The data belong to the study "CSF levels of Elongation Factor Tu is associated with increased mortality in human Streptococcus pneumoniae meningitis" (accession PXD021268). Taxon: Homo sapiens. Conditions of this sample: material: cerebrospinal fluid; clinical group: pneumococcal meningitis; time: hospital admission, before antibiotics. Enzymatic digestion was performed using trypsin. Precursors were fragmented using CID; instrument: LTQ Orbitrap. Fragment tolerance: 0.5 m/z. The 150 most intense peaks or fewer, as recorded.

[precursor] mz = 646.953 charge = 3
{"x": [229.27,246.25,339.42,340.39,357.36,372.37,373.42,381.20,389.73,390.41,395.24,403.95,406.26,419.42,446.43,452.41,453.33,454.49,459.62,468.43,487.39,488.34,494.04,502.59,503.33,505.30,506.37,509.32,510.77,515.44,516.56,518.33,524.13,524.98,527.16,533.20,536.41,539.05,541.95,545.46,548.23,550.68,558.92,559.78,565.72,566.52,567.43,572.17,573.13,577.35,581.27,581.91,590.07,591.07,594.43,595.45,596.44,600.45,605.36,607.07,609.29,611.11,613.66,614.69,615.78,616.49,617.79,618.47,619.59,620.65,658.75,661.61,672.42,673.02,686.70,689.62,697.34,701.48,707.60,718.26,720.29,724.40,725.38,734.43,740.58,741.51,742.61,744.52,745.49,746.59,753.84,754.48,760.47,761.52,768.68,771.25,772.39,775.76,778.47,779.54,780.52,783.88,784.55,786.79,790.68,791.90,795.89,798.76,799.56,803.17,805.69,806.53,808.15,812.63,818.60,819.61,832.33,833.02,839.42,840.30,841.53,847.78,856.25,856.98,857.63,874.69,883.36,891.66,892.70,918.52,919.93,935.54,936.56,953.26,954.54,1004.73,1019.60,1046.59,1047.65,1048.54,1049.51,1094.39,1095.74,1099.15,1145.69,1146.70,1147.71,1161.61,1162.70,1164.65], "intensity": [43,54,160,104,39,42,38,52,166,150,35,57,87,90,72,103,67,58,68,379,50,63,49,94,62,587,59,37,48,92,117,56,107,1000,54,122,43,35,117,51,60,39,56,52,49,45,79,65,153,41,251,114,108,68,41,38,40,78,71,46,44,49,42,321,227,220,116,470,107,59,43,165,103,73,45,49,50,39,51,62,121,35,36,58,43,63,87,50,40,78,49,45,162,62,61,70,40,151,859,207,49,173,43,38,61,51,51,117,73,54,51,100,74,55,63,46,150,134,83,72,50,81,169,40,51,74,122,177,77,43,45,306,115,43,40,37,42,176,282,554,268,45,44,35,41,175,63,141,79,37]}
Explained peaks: y(3) (390.41) | b(7)^2 (468.43) | y(4) (505.30) | y(4) iso1 (506.37) | b(4) (515.44) | b(8)^2 (524.98) | b(9)^2 (581.27) | y(5)-18 (600.45) | y(5) (618.47) | y(5) iso1 (619.59) | b(10)^2 (661.61) | y(6)-18 (760.47) | y(6)-18 iso1 (761.52) | b(12)^2 (775.76) | y(6) (778.47) | y(6) iso1 (779.54) | b(6) (806.53) | b(13)^2 (832.33) | y(7) (891.66) | y(7) iso1 (892.70) | b(7) (935.54) | b(7) iso1 (936.56) | y(8) (1004.73) | b(8) (1048.54) | b(8) iso1 (1049.51) | b(9) (1161.61) | b(9) iso1 (1162.70)
Interpretation: (+57.02)-ADRDQYELLC(+57.02)LDNTR 40%; or ADRD(+57.02)QYELLC(+57.02)LDNTR 15%; or AD(+57.02)RDQYELLC(+57.02)LDNTR 10%
Positional isomers that this scan does not fully resolve.